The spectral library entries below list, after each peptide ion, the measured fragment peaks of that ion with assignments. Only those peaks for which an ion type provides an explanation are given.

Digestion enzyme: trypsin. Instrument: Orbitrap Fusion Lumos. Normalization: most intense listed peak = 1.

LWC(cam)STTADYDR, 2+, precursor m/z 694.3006
picco 133.043 int. 0.091 imm(C(cam))
picco 158.092 int. 0.024 y(1)-NH3
picco 159.091 int. 0.164 imm(W)
picco 175.119 int. 0.290 y(1)
picco 248.070 int. 0.021 internal C(cam)S
picco 272.175 int. 0.370 a(2)
picco 273.121 int. 0.025 y(2)-NH3
picco 290.144 int. 0.024 y(2)
picco 300.170 int. 0.280 b(2)
picco 347.118 int. 0.028 internal WC(cam)
picco 453.208 int. 0.286 y(3)
picco 460.201 int. 0.043 b(3)
picco 551.210 int. 0.024 y(4)-NH3
picco 568.235 int. 0.083 y(4)
picco 639.273 int. 0.129 y(5)
picco 740.318 int. 0.181 y(6)
picco 841.367 int. 0.237 y(7)
picco 928.399 int. 0.566 y(8)
picco 1088.428 int. 1.000 y(9)
picco 1274.517 int. 0.036 y(10)
ID confidence: 99%

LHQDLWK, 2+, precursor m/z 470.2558
picco 110.071 int. 0.282 imm(H)
picco 129.102 int. 0.717 y(1)-H2O
picco 130.086 int. 0.655 y(1)-NH3
picco 147.113 int. 0.931 y(1)
picco 159.091 int. 0.356 imm(W)
picco 223.155 int. 0.170 a(2)
picco 251.150 int. 0.545 b(2)
picco 316.165 int. 0.041 y(2)-NH3
picco 333.192 int. 0.263 y(2)
picco 357.173 int. 0.151 internal QDL
picco 379.207 int. 0.055 b(3)
picco 381.150 int. 0.130 internal HQD
picco 446.272 int. 0.098 y(3)
picco 494.233 int. 0.324 b(4)
picco 543.253 int. 0.048 internal QDLW
picco 561.300 int. 0.119 y(4)
picco 579.324 int. 0.063 a(5)
picco 607.322 int. 0.103 b(5)
picco 671.349 int. 0.096 y(5)-H2O
picco 672.334 int. 0.206 y(5)-NH3
picco 689.359 int. 0.321 y(5)
picco 826.418 int. 1.000 y(6)
ID confidence: 99%

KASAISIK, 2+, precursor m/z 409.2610
picco 101.107 int. 0.045 a(1)
picco 129.102 int. 1.000 y(1)-H2O
picco 130.086 int. 0.634 y(1)-NH3
picco 147.113 int. 0.787 y(1)
picco 182.128 int. 0.032 b(2)-H2O
picco 183.113 int. 0.070 b(2)-NH3
picco 200.139 int. 0.032 b(2)
picco 260.197 int. 0.131 y(2)
picco 272.160 int. 0.051 internal SAI
picco 287.172 int. 0.027 b(3)
picco 341.181 int. 0.201 b(4)-NH3
picco 343.198 int. 0.033 internal ASAI
picco 347.228 int. 0.208 y(3)
picco 400.252 int. 0.030 precursor-H2O^2+
picco 400.749 int. 0.104 precursor-NH3^2+
picco 454.265 int. 0.051 b(5)-NH3
picco 460.313 int. 0.072 y(4)
picco 471.289 int. 0.032 b(5)
picco 531.348 int. 0.066 y(5)
picco 540.313 int. 0.056 b(6)-H2O
picco 541.294 int. 0.046 b(6)-NH3
picco 558.326 int. 0.082 b(6)
picco 618.381 int. 0.356 y(6)
picco 689.420 int. 0.521 y(7)
ID confidence: 99%

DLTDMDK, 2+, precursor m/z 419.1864
picco 104.053 int. 0.054 imm(M)
picco 129.102 int. 0.095 y(1)-H2O
picco 130.086 int. 0.078 y(1)-NH3
picco 147.113 int. 0.160 y(1)
picco 189.086 int. 0.031 internal TD-CO
picco 201.123 int. 1.000 a(2)
picco 211.108 int. 0.019 b(2)-H2O
picco 217.081 int. 0.115 internal TD
picco 219.079 int. 0.029 internal DM-CO
picco 229.118 int. 0.063 b(2)
picco 244.129 int. 0.038 y(2)-H2O
picco 245.113 int. 0.014 y(2)-NH3
picco 247.074 int. 0.044 internal DM
picco 262.139 int. 0.263 y(2)
picco 348.121 int. 0.019 internal TDM
picco 362.100 int. 0.020 internal DMD
picco 375.168 int. 0.015 y(3)-H2O
picco 393.179 int. 0.216 y(3)
picco 463.147 int. 0.035 internal TDMD
picco 508.205 int. 0.130 y(4)
picco 591.246 int. 0.028 y(5)-H2O
picco 609.253 int. 0.407 y(5)
ID confidence: 99%